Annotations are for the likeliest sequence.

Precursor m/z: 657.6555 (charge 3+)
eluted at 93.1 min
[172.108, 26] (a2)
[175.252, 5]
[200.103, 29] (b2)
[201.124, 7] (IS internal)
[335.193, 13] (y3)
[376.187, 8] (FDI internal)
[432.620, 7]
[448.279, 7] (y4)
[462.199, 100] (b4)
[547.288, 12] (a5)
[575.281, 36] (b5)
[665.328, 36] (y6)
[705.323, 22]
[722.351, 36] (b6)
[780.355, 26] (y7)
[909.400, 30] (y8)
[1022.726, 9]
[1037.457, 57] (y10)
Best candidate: [Carbamidomethyl]-AAFDIFVLGAEDGC[Carbamidomethyl]ISTK - 0.75
Neutral mass: 1969.945 Da

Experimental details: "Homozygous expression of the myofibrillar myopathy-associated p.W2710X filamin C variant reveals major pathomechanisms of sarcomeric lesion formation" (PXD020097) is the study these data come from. The analysed material came from Mus musculus. Sample details: material: soleus muscle fiber sarcoplasm, laser-microdissected; extract: tryptic digest. Peptides were generated by digestion with trypsin. Analysis was carried out on Q Exactive.